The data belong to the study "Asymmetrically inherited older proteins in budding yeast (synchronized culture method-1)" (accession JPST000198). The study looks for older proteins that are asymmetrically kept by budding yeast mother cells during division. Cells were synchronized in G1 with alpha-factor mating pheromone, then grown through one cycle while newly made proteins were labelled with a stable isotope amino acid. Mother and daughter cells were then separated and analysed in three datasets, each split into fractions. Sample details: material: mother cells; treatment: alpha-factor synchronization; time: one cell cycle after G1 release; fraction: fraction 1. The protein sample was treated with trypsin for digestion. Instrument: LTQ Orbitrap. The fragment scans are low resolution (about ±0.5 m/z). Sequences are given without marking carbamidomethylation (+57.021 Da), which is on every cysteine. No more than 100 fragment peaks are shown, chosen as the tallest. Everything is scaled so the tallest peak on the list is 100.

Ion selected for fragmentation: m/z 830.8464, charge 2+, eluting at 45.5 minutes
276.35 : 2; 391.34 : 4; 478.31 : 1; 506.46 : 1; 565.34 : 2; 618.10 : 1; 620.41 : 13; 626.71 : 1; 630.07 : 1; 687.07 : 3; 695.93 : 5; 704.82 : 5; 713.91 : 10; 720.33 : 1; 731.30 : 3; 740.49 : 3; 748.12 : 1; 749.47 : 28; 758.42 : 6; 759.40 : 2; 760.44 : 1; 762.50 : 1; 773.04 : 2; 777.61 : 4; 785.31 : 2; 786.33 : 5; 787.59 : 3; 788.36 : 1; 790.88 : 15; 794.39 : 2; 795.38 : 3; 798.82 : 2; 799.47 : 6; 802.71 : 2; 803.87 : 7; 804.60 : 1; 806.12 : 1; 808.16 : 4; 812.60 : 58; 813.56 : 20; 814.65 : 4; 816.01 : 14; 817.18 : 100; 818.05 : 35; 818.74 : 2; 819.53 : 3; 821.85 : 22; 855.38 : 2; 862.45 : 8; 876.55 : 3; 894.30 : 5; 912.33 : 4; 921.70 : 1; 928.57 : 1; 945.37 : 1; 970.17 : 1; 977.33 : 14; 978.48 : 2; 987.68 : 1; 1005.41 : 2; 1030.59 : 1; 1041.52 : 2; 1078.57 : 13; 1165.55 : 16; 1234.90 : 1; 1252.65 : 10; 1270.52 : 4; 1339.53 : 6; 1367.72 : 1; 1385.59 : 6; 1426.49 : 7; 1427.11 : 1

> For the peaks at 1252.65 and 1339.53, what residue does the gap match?
Measured gap 86.88 versus residue mass 87.03: a match to serine (S).

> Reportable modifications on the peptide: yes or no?
No, none to report.

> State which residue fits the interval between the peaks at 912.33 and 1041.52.
gap=129.19; residue=glutamate (E); residue mass=129.04

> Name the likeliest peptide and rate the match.
YASSSSTDIENDDEK 99%

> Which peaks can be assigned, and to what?
| m/z | ion |
|---|---|
| 620.41 | y5 |
| 862.45 | y7 |
| 977.33 | y8 |
| 1078.57 | y9 |
| 1165.55 | y10 |
| 1252.65 | y11 |
| 1339.53 | y12 |
| 1426.49 | y13 |
| 713.91 | y13++ |
| 799.47 | b8 |
| 912.33 | b9 |
| 1041.52 | b10 |
| 1270.52 | b12 |
| 1385.59 | b13 |
| 731.30 | y6-H2O |
| 704.82 | y13-H2O++ |
| 740.49 | y14-H2O++ |
| 894.30 | b9-H2O |
| 749.47 | y6 or y14++ |
| 821.85 | parent-H2O++ |
| 978.48 | y8 M+1 |

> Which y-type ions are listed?
y5, y7, y8, y9, y10, y11, y12 and y13.

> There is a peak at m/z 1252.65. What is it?
The annotation at m/z 1252.65 is y11, which stands for the last 11 residues (SSTDIENDDEK), charge 1+.

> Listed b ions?
b8, b9, b10, b12 and b13.

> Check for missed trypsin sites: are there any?
No.